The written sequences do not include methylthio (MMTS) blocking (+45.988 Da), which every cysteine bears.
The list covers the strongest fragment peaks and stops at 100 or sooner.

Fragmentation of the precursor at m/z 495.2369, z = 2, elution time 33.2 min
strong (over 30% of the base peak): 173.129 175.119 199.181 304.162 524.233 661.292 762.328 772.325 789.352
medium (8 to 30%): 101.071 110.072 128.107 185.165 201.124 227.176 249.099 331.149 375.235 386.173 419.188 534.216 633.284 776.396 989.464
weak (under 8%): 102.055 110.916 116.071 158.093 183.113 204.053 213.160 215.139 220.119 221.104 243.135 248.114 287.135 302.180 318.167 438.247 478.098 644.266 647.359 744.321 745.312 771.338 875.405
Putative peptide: SIQHCSIR
Chance of being right: 98%
Competing matches: none close
Modifications: only the fixed ones; Molecular formula: C39H68N14O12S2; Intensity explained: 55%; Bonds covered: 5 of 7; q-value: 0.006; Measured neutral mass: 988.459 Da; Stretches of unproven order: S1-I2, S6-I7
Interpreted peaks: 175.119 -> y1; 375.235 -> y3; 524.233 -> y4; 661.292 -> y5; 331.149 -> y5^2; 789.352 -> y6; 201.124 -> b2; 158.093 -> y1-NH3; 644.266 -> y5-NH3; 771.338 -> y6-H2O; 772.325 -> y6-NH3; 386.173 -> y6-H2O^2; 183.113 -> b2-H2O; 173.129 -> a2; 989.464 -> p; 101.071 -> Q immonium; 110.072 -> H immonium

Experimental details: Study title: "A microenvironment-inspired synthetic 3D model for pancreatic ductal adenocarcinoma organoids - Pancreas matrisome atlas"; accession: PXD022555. In terms of species, the sample is from Mus musculus. The sample: strain: C57BL/6; material: pancreas; health: normal; extract: extracellular matrix proteins. Cleaved with trypsin. The peptides were measured on Q Exactive HF-X.